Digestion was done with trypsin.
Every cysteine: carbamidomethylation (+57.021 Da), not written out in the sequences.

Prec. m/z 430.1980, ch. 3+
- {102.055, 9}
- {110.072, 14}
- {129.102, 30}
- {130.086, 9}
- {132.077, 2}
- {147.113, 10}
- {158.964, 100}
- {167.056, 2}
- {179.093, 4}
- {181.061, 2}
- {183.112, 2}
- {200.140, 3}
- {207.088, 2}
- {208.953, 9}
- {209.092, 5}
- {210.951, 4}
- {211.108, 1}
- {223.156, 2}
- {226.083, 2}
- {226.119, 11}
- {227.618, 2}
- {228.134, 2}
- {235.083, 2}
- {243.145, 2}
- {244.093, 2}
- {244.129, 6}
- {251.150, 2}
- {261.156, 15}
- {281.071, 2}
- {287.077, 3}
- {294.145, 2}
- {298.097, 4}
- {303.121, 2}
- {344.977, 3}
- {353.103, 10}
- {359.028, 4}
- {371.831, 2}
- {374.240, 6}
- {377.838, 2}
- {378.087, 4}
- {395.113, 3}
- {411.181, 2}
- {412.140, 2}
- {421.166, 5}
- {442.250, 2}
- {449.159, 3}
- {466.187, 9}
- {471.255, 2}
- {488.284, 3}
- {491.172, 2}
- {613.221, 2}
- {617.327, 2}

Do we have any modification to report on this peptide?
Yep: oxidation on M5.

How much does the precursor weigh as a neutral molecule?
Neutral mass = 3 × (m/z − 1.00728) = 1287.572 Da.

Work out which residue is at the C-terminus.
Residue: lysine (K).

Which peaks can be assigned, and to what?
147.113,y1 +K
261.156,y2 +N
374.240,y3 +I
488.284,y4 +N
617.327,y5 +E
412.140,b3 +NCH
129.102,y1-H2O
130.086,y1-NH3
243.145,y2-H2O
244.129,y2-NH3
471.255,y4-NH3
395.113,b3-NH3
411.181,CHL internal
102.055,imm E
110.072,imm H

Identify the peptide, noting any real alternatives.
* NCHLM[Oxidation]ENINK | 99%

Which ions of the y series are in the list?
y1, y2, y3, y4 and y5.